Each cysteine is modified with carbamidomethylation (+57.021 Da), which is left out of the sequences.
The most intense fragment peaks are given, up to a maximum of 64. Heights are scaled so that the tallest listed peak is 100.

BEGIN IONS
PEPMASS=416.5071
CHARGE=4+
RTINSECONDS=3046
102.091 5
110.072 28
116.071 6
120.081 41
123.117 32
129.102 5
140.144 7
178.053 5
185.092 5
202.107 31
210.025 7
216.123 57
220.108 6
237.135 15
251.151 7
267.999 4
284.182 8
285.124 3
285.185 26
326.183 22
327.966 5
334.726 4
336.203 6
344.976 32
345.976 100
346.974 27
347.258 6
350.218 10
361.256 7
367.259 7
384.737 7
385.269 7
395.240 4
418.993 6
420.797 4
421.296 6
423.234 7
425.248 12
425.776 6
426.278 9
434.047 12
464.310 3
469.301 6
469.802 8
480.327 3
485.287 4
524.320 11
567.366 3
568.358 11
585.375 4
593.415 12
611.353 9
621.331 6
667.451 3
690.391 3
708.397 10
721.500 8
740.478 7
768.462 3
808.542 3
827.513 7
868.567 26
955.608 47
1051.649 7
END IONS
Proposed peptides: {"KPRLLLFSPSVVHLG": 0.99}
Theoretical neutral mass: 1661.9981 Da; Mass error: +0.7 ppm
What each peak is:
ion	m/z
y3	326.183
y4	425.248
y5	524.320
y6	611.353
y7	708.397
b6	721.500
b6(2+)	361.256
b7	868.567
b8	955.608
y7-H2O	690.391
b7-NH3(2+)	426.278
b8-H2O(2+)	469.301
b8-NH3(2+)	469.802
int(VVH)	336.203
int(VHL)	350.218
int(SVVH)	423.234
int(PRLL)	480.327
int(PRLLL)	593.415
int(PRLLLF)	740.478
H immonium	110.072
F immonium	120.081

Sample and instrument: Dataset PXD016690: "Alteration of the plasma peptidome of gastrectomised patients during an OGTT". The sample derives from Homo sapiens. Recorded for this sample: material: blood plasma; extract: acetonitrile precipitation and HLB solid-phase extraction (peptides). Take into account that no protease digestion was applied to these peptides. Run on Q Exactive.